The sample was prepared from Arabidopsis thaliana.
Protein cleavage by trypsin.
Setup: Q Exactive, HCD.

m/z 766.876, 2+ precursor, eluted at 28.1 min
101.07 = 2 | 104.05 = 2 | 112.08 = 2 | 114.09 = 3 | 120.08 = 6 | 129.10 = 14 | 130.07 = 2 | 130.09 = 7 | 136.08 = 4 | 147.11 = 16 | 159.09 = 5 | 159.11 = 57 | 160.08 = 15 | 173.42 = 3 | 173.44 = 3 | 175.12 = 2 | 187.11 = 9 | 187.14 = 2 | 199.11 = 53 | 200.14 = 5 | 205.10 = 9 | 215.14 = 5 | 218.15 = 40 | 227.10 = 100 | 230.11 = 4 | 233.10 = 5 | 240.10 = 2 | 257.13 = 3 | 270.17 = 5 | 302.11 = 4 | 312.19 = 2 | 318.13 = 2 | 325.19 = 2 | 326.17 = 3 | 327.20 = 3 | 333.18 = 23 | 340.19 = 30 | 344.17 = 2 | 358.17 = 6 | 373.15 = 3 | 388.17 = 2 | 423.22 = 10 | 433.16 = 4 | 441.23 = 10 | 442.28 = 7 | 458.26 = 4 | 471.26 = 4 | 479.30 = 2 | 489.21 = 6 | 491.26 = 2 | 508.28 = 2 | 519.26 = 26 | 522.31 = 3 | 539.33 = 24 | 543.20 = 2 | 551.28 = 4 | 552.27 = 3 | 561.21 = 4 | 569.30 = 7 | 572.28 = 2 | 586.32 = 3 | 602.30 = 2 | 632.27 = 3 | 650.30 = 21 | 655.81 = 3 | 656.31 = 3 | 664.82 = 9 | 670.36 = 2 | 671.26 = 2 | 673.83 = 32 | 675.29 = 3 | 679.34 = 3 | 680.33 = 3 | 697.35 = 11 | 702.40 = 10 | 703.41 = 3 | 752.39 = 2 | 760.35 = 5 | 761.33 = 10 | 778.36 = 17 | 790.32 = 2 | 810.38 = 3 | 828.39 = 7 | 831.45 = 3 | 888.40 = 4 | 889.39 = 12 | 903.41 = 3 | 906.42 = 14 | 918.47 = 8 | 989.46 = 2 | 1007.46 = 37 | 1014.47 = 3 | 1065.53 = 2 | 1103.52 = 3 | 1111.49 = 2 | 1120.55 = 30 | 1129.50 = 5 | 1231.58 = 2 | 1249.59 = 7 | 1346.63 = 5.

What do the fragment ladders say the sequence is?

Since the precursor at m/z 766.876 has charge 2+, its neutral mass is 1531.737 Da.

y ions, from the C-terminus, starting at water plus a proton (19.018):
y1 147.11: +128.09 = K
y2 218.15: +71.04 = A
y3 333.18: +115.03 = D
y4 519.26: +186.08 = W
y5 650.30: +131.04 = M
y6 778.36: +128.06 = Q
y7 906.42: +128.06 = Q
y8 1007.46: +101.04 = T
y9 1120.55: +113.09 = L/I
y10 1249.59: +129.04 = E
Intact peptide (MH+) less the final y ion: 283.15 = a gap of unknown composition

Together the steps give <283.15>ELTQQMWDAK, with each open stretch written as its mass. I and L are not distinguished.

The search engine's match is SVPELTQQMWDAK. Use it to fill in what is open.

283.15: SVP, 283.153 by calculation
The whole peptide comes to 1531.734 Da, against 1531.737 measured.

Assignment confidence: 99%
What each peak is: 101.07 immonium Q, 104.05 immonium M, 129.10 y1-18, 130.09 y1-17, 147.11 y1, 159.09 immonium W, 159.11 a2, 187.11 b2, 187.14 internal LT-28, 199.11 internal PE-28, 200.14 y2-18, 215.14 internal LT, 218.15 y2, 227.10 internal PE, 230.11 internal TQ, 257.13 internal QQ, 302.11 internal WD, 318.13 internal MW, 326.17 internal VPE, 333.18 y3, 340.19 internal PEL, 358.17 internal TQQ, 373.15 internal WDA, 388.17 internal QQM, 433.16 internal MWD, 441.23 internal PELT, 471.26 internal LTQQ, 489.21 internal TQQM, 508.28 b5-18, 519.26 y4, 569.30 internal PELTQ, 650.30 y5, 664.82 y11-18^2, 673.83 y11^2, 697.35 internal PELTQQ, 760.35 y6-18, 761.33 y6-17, 778.36 y6, 888.40 y7-18, 889.39 y7-17, 906.42 y7, 989.46 y8-18, 1007.46 y8, 1103.52 y9-17, 1120.55 y9, 1231.58 y10-18, 1249.59 y10